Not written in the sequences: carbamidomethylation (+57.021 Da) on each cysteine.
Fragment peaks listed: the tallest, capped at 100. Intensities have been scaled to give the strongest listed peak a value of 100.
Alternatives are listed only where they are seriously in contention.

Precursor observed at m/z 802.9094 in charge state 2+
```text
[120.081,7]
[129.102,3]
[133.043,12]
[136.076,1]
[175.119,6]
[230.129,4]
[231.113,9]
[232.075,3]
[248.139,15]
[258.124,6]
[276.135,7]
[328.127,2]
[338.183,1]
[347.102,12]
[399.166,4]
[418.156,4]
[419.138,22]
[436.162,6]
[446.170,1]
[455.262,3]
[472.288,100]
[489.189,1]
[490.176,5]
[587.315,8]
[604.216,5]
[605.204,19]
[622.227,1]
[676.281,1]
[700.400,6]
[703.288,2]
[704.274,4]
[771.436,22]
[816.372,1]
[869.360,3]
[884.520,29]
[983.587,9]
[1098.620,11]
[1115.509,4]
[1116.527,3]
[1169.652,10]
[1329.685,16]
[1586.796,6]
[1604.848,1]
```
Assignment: QFCADVLALDPSIR [secure, 99%]
Molecular formula: C70H113N19O22S | Calculated monoisotopic mass: 1603.8028 Da | Precursor mass error: +0.9 ppm | Explained intensity: 90% | Backbone bonds with an ion: 10 of 13 | Organism: Nitrososphaera viennensis
Labelled peaks:
175.119  y1
472.288  y4
587.315  y5
700.400  y6
771.436  y7
884.520  y8
983.587  y9
1098.620  y10
1169.652  y11
1329.685  y12
276.135  b2
436.162  b3
622.227  b5
455.262  y4-NH3
258.124  b2-H2O
418.156  b3-H2O
419.138  b3-NH3
489.189  b4-H2O
490.176  b4-NH3
604.216  b5-H2O
605.204  b5-NH3
703.288  b6-H2O
704.274  b6-NH3
816.372  b7-H2O
1115.509  b10-H2O
248.139  a2
232.075  int. CA
347.102  int. CAD
446.170  int. CADV
120.081  immonium F
133.043  immonium C(cam)

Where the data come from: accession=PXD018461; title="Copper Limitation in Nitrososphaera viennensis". The sample was obtained from Nitrososphaera viennensis EN76. Sample conditions: strain: EN76; material: cells; treatment: copper limitation (TETA chelator); time: 13 days; extract: TRIzol protein extract. Peptides were generated by digestion with trypsin. The instrument used was Q Exactive Plus. Fragments with a clear isotope pattern were recalculated as singly charged ions.